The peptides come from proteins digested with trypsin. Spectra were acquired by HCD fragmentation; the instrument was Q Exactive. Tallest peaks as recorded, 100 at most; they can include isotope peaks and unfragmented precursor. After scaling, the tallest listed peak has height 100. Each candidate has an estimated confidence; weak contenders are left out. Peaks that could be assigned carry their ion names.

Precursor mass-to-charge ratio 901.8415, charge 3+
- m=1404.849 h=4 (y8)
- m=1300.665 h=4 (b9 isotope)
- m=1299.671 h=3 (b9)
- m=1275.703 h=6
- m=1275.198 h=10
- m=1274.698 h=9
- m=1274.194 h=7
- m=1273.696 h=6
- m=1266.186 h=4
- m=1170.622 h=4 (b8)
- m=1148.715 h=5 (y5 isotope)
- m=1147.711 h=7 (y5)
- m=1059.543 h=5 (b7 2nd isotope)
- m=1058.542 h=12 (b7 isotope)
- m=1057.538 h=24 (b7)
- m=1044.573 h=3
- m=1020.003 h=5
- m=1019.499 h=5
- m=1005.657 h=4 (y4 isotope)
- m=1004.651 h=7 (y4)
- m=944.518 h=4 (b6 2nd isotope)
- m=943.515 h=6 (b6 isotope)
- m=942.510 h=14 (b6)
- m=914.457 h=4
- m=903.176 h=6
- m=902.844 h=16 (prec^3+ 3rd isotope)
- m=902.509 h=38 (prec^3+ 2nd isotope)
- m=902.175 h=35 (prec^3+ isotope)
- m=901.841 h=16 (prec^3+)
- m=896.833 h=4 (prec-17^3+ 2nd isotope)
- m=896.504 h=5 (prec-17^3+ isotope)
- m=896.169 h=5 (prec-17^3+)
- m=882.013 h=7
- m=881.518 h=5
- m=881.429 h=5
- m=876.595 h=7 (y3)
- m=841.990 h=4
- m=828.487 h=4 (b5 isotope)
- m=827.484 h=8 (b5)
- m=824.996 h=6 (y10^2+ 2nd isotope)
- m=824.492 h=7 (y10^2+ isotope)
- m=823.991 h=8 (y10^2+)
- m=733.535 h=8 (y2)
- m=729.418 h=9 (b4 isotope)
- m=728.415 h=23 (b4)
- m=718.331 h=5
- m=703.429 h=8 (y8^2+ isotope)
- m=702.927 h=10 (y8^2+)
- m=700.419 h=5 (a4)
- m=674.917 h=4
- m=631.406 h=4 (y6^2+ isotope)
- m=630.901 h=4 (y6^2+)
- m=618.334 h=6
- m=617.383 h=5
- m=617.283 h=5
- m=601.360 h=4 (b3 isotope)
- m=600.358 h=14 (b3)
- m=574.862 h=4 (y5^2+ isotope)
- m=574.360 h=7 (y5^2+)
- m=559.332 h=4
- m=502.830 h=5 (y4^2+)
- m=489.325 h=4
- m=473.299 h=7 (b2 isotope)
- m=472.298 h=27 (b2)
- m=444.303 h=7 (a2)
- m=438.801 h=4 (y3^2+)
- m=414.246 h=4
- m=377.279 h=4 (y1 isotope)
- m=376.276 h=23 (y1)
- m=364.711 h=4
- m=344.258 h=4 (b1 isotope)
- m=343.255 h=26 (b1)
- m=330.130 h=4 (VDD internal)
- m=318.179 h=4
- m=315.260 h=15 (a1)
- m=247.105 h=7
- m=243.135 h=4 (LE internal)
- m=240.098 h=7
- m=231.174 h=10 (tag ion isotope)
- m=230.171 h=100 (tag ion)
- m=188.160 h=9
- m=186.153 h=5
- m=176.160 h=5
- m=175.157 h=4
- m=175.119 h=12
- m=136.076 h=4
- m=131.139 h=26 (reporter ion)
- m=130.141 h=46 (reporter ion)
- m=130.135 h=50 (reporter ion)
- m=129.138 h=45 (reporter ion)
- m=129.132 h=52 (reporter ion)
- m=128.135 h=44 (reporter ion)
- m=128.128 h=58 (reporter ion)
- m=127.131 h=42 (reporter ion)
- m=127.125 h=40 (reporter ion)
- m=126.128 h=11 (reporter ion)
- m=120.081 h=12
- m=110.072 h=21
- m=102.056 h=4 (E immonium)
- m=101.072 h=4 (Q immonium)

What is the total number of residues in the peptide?
Residue count: 17.

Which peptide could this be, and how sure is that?
[TMT6plex]-LEQQVDDLEGSLE[Methyl]QE[Methyl]K[TMT6plex]K[TMT6plex]
Assignment confidence: 90%
Alternative assignments: -